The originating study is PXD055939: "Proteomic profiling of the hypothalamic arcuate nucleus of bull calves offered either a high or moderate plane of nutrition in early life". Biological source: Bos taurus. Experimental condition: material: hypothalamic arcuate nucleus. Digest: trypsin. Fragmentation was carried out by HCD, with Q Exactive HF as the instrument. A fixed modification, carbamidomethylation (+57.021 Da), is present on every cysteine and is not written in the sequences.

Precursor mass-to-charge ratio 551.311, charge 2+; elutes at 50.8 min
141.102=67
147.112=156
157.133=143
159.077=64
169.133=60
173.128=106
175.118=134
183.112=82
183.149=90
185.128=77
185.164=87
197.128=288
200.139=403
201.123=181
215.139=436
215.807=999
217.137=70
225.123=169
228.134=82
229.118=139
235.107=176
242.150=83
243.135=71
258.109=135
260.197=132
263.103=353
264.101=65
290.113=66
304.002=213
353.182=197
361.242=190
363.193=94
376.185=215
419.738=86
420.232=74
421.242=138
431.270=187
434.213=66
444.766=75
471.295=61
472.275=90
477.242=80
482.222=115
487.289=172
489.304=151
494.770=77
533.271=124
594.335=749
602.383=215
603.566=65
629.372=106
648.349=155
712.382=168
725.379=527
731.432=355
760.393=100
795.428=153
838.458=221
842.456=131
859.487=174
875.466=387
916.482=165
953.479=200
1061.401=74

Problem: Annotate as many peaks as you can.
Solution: 215.139 is a2 | 731.432 is y6 | 602.383 is y5 | 353.182 is b3-H2O | 361.242 is y3 | 859.487 is y7 | 225.123 is b2-H2O | 147.112 is y1 | 489.304 is y4 | 421.242 is y7-H2O++ | 260.197 is y2 | 842.456 is y7-NH3 | 482.222 is b4-H2O | 472.275 is y4-NH3 | 243.135 is b2 | 471.295 is y4-H2O

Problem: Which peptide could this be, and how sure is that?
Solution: ELQELQTLK 99%

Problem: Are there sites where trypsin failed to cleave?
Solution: Count: 0.

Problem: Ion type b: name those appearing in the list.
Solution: b2.

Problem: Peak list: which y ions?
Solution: y1, y2, y3, y4, y5, y6 and y7.

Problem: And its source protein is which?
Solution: Bassoon presynaptic cytomatrix protein (BSN, E1BMN9), residues 2401 to 2409.